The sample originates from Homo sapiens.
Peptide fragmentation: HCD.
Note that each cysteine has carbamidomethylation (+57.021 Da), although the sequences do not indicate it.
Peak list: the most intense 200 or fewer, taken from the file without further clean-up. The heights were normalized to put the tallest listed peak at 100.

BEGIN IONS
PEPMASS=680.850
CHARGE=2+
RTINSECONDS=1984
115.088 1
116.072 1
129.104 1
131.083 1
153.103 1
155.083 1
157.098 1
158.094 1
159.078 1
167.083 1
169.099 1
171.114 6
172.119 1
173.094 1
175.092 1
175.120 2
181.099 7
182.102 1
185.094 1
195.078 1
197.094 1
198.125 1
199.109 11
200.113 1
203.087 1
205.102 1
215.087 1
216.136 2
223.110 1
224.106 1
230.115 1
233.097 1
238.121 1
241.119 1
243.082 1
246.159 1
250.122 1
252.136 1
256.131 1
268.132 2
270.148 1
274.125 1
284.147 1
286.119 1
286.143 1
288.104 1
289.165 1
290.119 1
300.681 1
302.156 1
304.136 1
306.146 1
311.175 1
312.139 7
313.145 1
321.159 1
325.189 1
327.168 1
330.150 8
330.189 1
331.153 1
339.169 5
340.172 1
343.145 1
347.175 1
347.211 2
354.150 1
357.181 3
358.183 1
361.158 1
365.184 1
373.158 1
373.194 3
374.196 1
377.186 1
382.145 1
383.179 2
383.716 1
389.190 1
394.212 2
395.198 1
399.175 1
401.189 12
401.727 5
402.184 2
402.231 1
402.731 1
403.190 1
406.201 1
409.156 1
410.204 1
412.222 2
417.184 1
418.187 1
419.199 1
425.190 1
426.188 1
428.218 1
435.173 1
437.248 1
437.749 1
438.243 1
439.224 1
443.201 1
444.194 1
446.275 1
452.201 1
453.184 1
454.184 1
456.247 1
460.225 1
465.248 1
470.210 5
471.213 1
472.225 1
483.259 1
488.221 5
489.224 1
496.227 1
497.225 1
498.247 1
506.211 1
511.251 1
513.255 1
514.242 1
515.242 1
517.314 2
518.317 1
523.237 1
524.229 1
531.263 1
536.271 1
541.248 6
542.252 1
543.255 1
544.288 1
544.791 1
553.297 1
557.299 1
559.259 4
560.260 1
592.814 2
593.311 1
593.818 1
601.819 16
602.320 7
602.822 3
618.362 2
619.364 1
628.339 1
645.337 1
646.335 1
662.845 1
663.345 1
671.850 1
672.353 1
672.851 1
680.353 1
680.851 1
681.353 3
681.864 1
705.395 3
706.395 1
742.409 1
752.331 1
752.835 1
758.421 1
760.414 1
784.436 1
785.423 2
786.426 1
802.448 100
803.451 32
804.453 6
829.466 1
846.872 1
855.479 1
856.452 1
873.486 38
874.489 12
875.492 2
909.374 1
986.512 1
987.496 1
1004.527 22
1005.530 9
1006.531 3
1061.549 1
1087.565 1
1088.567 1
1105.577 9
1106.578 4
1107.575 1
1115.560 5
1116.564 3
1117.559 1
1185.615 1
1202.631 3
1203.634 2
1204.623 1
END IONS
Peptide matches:
1) ASPTMAPSTAVTAR, 99%
Elemental formula: C56H97N17O20S
Observed mass: 1359.685 Da
Peak annotations:
ion	m/z
a2	131.083
int. TA-H2O	155.083
int. SP-CO	157.098
y1-NH3	158.094
b2	159.078
int. SP-H2O	167.083
int. AP	169.099
int. AV	171.114
int. AV 13C	172.119
int. TA	173.094
int. MA-CO	175.092
y1	175.120
int. PT-H2O	181.099
int. PT-H2O 13C	182.102
int. SP	185.094
int. PT	199.109
int. PT 13C	200.113
int. MA	203.087
int. TM-CO	205.102
int. TM-H2O	215.087
int. TM	233.097
b3-H2O	238.121
y2	246.159
b3	256.131
int. SPT-H2O	268.132
int. SPT	286.143
int. TMA	304.136
int. PTM-H2O	312.139
int. PTM-H2O 13C	313.145
int. PTM	330.150
int. PTM 13C	331.153
b4-H2O	339.169
b4-H2O 13C	340.172
b4	357.181
b4 13C	358.183
int. PTMA	401.189
y8²⁺	401.727
y8²⁺ 13C	402.231
y8²⁺ 13C2	402.731
int. SPTM	417.184
int. SPTM 13C	418.187
y9²⁺	437.248
y9²⁺ 13C	437.749
y4	446.275
int. PSTAV	456.247
a5	460.225
b5-H2O	470.210
b5-H2O 13C	471.213
b5	488.221
b5 13C	489.224
y5	517.314
y5 13C	518.317
a6	531.263
b6-H2O	541.248
b6-H2O 13C	542.252
b6-H2O 13C2	543.255
y11-H2O²⁺	544.288
y11-H2O²⁺ 13C	544.791
y11²⁺	553.297
int. PSTAVT	557.299
b6	559.259
b6 13C	560.260
y12-H2O²⁺	592.814
y12-H2O²⁺ 13C	593.311
y12-H2O²⁺ 13C2	593.818
y12²⁺	601.819
y12²⁺ 13C	602.320
y12²⁺ 13C2	602.822
y6	618.362
y6 13C	619.364
y13²⁺	645.337
parent-H2O²⁺	671.850
parent-H2O²⁺ 13C	672.353
parent-H2O²⁺ 13C2	672.851
parent²⁺	680.851
y7	705.395
y7 13C	706.395
y8-H2O	784.436
y8-NH3	785.423
y8-NH3 13C	786.426
y8	802.448
y8 13C	803.451
y8 13C2	804.453
y9-H2O	855.479
y9-NH3	856.452
y9	873.486
y9 13C	874.489
y9 13C2	875.492
y10-H2O	986.512
y10-NH3	987.496
y10	1004.527
y10 13C	1005.530
y10 13C2	1006.531
y11-H2O	1087.565
y11-H2O 13C	1088.567
y11	1105.577
y11 13C	1106.578
y11 13C2	1107.575
y12	1202.631
y12 13C	1203.634